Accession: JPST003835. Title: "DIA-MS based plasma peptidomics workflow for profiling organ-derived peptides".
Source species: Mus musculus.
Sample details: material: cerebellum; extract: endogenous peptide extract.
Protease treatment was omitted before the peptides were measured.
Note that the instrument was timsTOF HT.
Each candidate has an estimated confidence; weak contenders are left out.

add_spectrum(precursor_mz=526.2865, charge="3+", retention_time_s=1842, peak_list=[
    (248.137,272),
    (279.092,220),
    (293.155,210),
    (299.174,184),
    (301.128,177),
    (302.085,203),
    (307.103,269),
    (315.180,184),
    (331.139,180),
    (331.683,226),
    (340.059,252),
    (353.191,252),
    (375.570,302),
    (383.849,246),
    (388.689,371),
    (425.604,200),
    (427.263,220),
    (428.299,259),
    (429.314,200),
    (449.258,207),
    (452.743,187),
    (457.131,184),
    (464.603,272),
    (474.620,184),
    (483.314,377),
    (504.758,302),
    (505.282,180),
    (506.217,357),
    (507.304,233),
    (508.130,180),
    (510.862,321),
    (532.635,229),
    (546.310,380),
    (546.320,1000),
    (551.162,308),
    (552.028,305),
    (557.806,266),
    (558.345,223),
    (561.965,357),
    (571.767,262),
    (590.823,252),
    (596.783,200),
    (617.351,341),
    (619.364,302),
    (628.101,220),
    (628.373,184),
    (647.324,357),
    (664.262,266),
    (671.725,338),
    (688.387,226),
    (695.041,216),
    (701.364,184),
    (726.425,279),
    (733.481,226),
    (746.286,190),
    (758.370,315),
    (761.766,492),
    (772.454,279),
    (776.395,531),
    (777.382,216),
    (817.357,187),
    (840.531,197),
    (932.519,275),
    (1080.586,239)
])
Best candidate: ARQFWSLAAPQRF-(amid)
Probability correct: 90%
Molecular formula: C74H109N23O16
Mass error: -2.9 ppm
Share of listed intensity explained: 17%
Species: Mus musculus
Measured neutral mass: 1575.838 Da
Residues the ladder does not order: A1-S6, Q11-F13
Annotation: 546.320 is y4 | 776.395 is b6 | 388.689 is b6²⁺ | 617.351 is y5 | 758.370 is b6-H2O | 688.387 is y6 | 449.258 is y3